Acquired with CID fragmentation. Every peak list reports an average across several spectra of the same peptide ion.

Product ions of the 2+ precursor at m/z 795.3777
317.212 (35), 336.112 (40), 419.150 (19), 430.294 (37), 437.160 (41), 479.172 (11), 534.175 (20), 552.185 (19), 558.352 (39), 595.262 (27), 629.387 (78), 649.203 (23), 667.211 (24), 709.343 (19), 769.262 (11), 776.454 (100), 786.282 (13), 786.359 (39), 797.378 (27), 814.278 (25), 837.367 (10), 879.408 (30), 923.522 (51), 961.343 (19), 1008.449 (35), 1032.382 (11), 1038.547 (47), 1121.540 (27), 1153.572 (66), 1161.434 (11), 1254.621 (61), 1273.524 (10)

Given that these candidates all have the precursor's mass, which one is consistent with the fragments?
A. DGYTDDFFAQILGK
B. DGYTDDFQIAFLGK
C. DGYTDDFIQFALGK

Answer: A

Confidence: near certain, 99%
Assignments:
- y(3), 317.212
- y(4), 430.294
- y(5), 558.352
- y(6), 629.387
- y(7), 776.454
- y(8), 923.522
- y(9), 1038.547
- y(10), 1153.572
- y(11), 1254.621
- y(12)++, 709.343
- b(3), 336.112
- b(4), 437.160
- b(5), 552.185
- b(6), 667.211
- b(7), 814.278
- b(8), 961.343
- b(9), 1032.382
- b(11), 1273.524
- b(4)-H2O, 419.150
- b(5)-H2O, 534.175
- b(6)-H2O, 649.203
- a(7), 786.282
- precursor-H2O++, 786.359
- internal TDDF, 479.172